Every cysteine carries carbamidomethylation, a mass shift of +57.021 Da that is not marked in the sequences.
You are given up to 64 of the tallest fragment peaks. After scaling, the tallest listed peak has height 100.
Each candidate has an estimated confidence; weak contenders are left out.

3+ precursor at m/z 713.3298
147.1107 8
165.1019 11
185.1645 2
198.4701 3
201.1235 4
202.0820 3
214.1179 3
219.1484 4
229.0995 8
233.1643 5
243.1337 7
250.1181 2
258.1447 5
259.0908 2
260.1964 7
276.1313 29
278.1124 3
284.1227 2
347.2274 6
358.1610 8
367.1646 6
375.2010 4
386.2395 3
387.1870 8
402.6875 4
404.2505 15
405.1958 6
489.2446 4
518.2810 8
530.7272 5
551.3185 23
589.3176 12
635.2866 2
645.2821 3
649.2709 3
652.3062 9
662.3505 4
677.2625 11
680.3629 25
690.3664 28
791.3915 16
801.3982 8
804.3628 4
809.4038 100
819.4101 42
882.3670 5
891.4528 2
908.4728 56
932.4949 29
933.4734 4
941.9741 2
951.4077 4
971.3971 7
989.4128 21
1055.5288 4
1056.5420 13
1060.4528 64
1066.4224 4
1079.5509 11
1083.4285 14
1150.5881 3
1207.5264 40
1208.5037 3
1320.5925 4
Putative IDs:
  FQVNYDDSNFVEEFGSLK (99%)
Mods: none
Elemental formula: C97H136N22O33
Calculated monoisotopic mass: 2136.9640 Da
Precursor error: +1.7 ppm
Intensity explained: 48%
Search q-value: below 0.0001
Source protein: lysine--tRNA ligase (SMACR_01083, A0A8S8ZWU0)
Observed mass: 2136.968 Da
Residues whose order the peaks leave open: F1-Q2, S8-N9
Fragment assignments:
147.1107: y1
260.1964: y2
347.2274: y3
404.2505: y4
551.3185: y5
680.3629: y6
809.4038: y7
908.4728: y8
1055.5288: y9
276.1313: b2
375.2010: b3
489.2446: b4
652.3062: b5
882.3670: b7
1083.4285: b9
386.2395: y4-H2O
662.3505: y6-H2O
791.3915: y7-H2O
891.4528: y8-NH3
635.2866: b5-NH3
1066.4224: b9-NH3
201.1235: internal SL
202.0820: internal SN
214.1179: internal VN
250.1181: internal NY-CO
258.1447: internal GSL
259.0908: internal EE
278.1124: internal NY
358.1610: internal VEE

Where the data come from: Sample organism: Sordaria macrospora. Conditions of this sample: strain: R19027 (wild type); genotype: wild type; genome: PRJNA391581; material: mycelium; time: 7 days; medium: BMM liquid medium; method: trypsin digestion, pH 8. Digestion enzyme: trypsin.